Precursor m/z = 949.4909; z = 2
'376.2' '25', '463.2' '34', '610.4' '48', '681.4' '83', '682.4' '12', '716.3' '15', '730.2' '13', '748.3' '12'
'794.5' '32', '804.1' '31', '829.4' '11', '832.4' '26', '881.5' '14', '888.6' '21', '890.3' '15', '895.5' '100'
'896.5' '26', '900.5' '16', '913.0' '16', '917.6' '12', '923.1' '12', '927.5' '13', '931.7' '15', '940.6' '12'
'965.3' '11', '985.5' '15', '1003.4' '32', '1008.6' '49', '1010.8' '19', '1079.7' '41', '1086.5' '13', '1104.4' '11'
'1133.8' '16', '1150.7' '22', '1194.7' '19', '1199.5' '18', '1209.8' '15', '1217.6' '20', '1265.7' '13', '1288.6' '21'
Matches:
1. YAGPEDDAAITLAFSK[TMT6plex] | 99%
Calculated mass: 1896.9672 Da; Share of listed intensity explained: 78%; From protein: DNA topoisomerase 2-beta (TOP2B, Q02880); Position in protein: 661-676; Taxon: Homo sapiens; Order not shown by the fragments: Y1-A2, P4-D6
Peak assignments:
mz,ion
376.2,y1
463.2,y2
610.4,y3
681.4,y4
682.4,y4 isotope
730.2,b7-H2O
748.3,b7
794.5,y5
804.1,y13 2+
832.4,y14 2+
890.3,b9
895.5,y6
896.5,y6 isotope
940.6,p-H2O 2+
985.5,b10-H2O
1003.4,b10
1008.6,y7
1079.7,y8
1086.5,b11-H2O
1104.4,b11
1133.8,y9-NH3
1150.7,y9
1199.5,b12-H2O
1217.6,b12
1265.7,y10
1288.6,b13

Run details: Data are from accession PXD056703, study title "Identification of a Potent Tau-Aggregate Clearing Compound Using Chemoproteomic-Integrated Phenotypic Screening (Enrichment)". Sampled organism(s): Homo sapiens. Chemoproteomic target identification for a tau-aggregate clearing compound: SH-SY5Y cells were treated with photoaffinity/alkyne probe compounds with or without excess competitor compound, and probe-labelled proteins were enriched and quantified by TMT multiplexing. The study aims to find the protein targets (e.g. ER thioredoxin-domain proteins) that mediate tau aggregate clearance. Digestion: trypsin. Mass spectrometer Orbitrap Fusion Lumos, fragmentation CID. MS2 resolution: low (0.5 m/z tolerance).